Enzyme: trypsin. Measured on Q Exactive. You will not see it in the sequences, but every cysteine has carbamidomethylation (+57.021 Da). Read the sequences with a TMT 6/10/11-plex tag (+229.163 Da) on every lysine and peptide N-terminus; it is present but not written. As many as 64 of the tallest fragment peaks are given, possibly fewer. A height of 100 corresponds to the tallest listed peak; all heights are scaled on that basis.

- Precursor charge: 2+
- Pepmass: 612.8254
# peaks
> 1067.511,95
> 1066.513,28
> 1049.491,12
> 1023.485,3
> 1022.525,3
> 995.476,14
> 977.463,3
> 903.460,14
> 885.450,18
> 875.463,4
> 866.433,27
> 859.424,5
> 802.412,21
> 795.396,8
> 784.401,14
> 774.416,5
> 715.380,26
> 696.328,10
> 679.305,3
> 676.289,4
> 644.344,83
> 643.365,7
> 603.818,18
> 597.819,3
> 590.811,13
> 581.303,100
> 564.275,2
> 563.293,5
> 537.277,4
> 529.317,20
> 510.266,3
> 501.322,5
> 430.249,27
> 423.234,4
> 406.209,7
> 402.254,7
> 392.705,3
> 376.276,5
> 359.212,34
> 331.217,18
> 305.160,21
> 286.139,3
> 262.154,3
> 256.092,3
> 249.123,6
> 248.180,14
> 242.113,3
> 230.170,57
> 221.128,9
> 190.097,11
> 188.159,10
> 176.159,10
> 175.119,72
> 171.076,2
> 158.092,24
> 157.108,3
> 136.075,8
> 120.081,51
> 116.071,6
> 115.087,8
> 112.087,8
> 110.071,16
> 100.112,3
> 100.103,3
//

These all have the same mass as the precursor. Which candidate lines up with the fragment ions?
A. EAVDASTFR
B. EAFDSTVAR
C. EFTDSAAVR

A, peptide EAVDASTFR. Matched ions (b and y): 14 for A, 5 for B and 3 for C.

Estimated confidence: high, 99%
Labelled peaks: {"Imm-R-NH3": 112.087, "Imm-F": 120.081, "y1-H2O": 157.108, "y1-NH3": 158.092, "y1": 175.119, "int(TF-CO)": 221.128, "cleaved tag": 230.170, "int(TF)": 249.123, "int(AVD)": 286.139, "y2-NH3": 305.160, "a1": 331.217, "b1": 359.212, "a2": 402.254, "y3-NH3": 406.209, "y3": 423.234, "b2": 430.249, "a3": 501.322, "y4": 510.266, "b3": 529.317, "y5-H2O": 563.293, "y5-NH3": 564.275, "y5": 581.303, "parent-H2O^2+": 603.818, "b4": 644.344, "y6-NH3": 679.305, "y6": 696.328, "b5": 715.380, "a6": 774.416, "b6-H2O": 784.401, "y7": 795.396, "b6": 802.412, "y8": 866.433, "a7": 875.463, "b7-H2O": 885.450, "b7": 903.460}